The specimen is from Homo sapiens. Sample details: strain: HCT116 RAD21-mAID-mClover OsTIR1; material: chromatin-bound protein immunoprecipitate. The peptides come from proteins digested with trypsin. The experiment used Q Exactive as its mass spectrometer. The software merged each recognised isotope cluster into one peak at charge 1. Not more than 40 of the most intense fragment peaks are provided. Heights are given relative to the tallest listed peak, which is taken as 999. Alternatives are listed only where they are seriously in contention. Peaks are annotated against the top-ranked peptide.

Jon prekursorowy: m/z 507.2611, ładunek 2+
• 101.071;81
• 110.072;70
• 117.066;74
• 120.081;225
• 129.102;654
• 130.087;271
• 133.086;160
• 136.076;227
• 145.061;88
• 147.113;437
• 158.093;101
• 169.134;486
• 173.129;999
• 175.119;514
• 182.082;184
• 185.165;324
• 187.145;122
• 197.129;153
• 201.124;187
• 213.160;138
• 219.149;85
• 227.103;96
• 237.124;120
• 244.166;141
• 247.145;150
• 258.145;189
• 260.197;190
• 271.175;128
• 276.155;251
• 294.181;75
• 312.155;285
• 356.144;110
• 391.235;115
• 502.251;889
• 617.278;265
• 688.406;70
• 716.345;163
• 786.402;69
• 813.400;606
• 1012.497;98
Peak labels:
129.10 y1-H2O
130.09 y1-NH3
147.11 y1
169.13 internal PV-CO
173.13 a2
197.13 internal PV
201.12 b2
227.10 internal PE
258.15 y2-H2O
276.16 y2
312.16 internal PVD
356.14 internal PEE
502.25 y4
617.28 y5
716.35 y6
813.40 y7
Matches:
#1 SIPVDPEEK	0.99
Mods: none
Chemical formula: C44H72N10O17
Precursor error: -0.0 ppm
Explained intensity: 63%
Backbone bonds with an ion: 6 of 8
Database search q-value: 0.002
Taxon: Homo sapiens
Precursor neutral mass: 1012.508 Da
Order not fixed by the main ion series: S1-I2, P6-E7